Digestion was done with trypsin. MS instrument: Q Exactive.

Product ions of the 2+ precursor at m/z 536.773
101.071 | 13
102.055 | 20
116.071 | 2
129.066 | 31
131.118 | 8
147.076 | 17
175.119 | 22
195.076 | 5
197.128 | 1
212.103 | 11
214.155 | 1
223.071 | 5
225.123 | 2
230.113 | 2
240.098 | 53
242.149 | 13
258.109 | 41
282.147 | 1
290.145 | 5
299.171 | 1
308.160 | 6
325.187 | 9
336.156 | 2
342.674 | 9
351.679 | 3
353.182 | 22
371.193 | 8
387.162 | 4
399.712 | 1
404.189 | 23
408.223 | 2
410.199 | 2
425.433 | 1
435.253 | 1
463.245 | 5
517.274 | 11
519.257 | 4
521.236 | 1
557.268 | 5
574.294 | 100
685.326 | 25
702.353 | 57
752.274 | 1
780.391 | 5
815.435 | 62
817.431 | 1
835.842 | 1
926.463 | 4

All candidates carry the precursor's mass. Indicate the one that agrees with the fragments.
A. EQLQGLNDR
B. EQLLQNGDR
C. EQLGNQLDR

Result: A, EQLQGLNDR. A count of matched b and y ions gives 11 for A, 8 for B and 8 for C.

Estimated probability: 0.99
Fragment annotation:
mz,ion
101.071,imm. Q
102.055,a1
175.119,y1
214.155,internal-QL-CO
230.113,a2
240.098,b2-H2O
242.149,internal-QL
258.109,b2
290.145,y2
299.171,internal-LQG
342.674,y6-H2O²⁺
351.679,y6²⁺
353.182,b3-H2O
371.193,b3
387.162,y3-NH3
399.712,y7-NH3²⁺
404.189,y3
408.223,y7²⁺
463.245,y8-H2O²⁺
517.274,y4
557.268,y5-NH3
574.294,y5
685.326,y6-NH3
702.353,y6
815.435,y7
926.463,y8-NH3